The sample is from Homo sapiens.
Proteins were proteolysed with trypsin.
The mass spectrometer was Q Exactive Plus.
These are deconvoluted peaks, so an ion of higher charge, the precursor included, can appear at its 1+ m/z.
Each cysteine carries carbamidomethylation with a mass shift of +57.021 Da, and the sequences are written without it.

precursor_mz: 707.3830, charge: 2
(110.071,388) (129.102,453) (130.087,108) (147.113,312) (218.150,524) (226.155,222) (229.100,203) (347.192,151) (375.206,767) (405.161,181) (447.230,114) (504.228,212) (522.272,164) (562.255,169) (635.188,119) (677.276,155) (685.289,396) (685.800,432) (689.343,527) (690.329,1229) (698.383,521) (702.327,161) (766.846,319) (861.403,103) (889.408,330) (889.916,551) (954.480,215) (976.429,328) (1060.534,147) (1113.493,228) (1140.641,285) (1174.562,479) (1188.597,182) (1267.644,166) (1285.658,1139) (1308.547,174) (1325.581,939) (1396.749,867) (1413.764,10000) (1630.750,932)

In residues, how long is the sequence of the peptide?
Residues: 12.

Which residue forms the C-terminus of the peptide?
Lysine, symbol K.

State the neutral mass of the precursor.
A neutral mass of 1412.751 Da follows from (m/z − 1.00728) × 2.

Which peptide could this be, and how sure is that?
KPQLTQEELEAK, probability 99%

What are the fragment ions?
y(11) (1285.658), y(2) (218.150), precursor-H2O++ (698.383), y(1)-H2O (129.102), y(1) (147.113), b(2) (226.155), b(8) (954.480), y(10) (1188.597), b(11) (1267.644), y(9)-NH3++ (522.272), y(3) (347.192), y(9) (1060.534), y(1)-NH3 (130.087)

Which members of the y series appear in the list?
y1, y2, y3, y9, y10 and y11.